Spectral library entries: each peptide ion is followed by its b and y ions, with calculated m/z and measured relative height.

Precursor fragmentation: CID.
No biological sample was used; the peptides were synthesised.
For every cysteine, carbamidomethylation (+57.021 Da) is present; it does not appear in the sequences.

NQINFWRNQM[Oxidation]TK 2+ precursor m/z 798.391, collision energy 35
243.109 428 b2+
248.160 143 y2+
356.193 428 b3+
395.196 190 y3+
470.236 285 b4+
490.243 95 y7++
523.254 143 y4+
537.267 48 b8++
563.777 95 y8++
601.297 285 b9++
617.304 523 b5+
620.798 380 y9++
637.297 523 y5+
674.814 333 b10++
677.340 999 y10++
725.338 285 b11++
741.370 380 y11++
793.398 48 y6+
803.383 95 b6+
959.485 809 b7+
979.478 761 y7+
1073.528 476 b8+
1126.546 523 y8+
1201.586 619 b9+
1240.589 951 y9+
1348.621 380 b10+
1353.673 428 y10+
1449.669 143 b11+

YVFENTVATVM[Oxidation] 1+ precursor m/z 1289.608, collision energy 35
437.206 69 y4+
536.275 103 y5+
539.250 34 b4+
637.323 103 y6+
653.293 103 b5+
751.365 69 y7+
754.341 172 b6+
853.409 448 b7+
880.408 69 y8+
924.446 448 b8+
1025.494 482 b9+
1027.476 172 y9+
1124.562 999 b10+

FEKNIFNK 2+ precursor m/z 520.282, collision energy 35
147.113 43 y1+
260.132 58 b4++
261.156 232 y2+
277.118 304 b2+
318.179 29 y5++
382.227 405 y6++
390.208 72 b6++
405.213 159 b3+
408.224 405 y3+
446.748 188 y7++
447.229 232 b7++
632.340 275 b5+
635.351 709 y5+
763.446 999 y6+
779.409 261 b6+
892.489 275 y7+
893.452 376 b7+

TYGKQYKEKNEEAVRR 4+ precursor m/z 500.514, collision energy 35
251.166 799 y4++
315.688 999 y5++
371.182 200 b6++
437.230 400 y7++
474.588 400 y11+++
565.799 999 y9++
578.980 200 y14+++
608.979 599 b15+++
629.847 400 y10++
630.368 400 y5+
685.341 400 b11++
711.378 599 y11++
741.357 400 b6+
749.862 400 b12++

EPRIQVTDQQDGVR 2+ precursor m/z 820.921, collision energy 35
331.209 134 y3+
684.331 21 b12++
702.353 206 y6+
707.873 41 y12++
756.400 999 y13++
918.428 10 y8+
939.489 113 b8+
1258.639 10 y11+
1310.634 82 b11+